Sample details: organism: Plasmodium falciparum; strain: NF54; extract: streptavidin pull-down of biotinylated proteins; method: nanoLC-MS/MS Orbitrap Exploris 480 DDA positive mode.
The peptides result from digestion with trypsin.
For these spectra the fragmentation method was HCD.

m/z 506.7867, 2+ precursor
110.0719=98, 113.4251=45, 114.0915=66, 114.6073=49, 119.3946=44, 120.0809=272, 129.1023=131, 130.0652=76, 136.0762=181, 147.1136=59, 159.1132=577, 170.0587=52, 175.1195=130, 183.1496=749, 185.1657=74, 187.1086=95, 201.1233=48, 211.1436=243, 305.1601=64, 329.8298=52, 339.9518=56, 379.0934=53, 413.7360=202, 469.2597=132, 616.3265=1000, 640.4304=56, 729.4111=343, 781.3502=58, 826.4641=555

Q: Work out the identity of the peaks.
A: F immonium = 120.0809; a2 = 159.1132; y1 = 175.1195; int PI-CO = 183.1496; b2 = 187.1086; int PI = 211.1436; y2-NH3 = 305.1601; y6++ = 413.7360; y3 = 469.2597; y4 = 616.3265; y5 = 729.4111; y6 = 826.4641

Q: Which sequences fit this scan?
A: SVPIFFFR (confident)

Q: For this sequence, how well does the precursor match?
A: The calculated m/z equals 506.7844; accordingly, the error equals +4.6 ppm.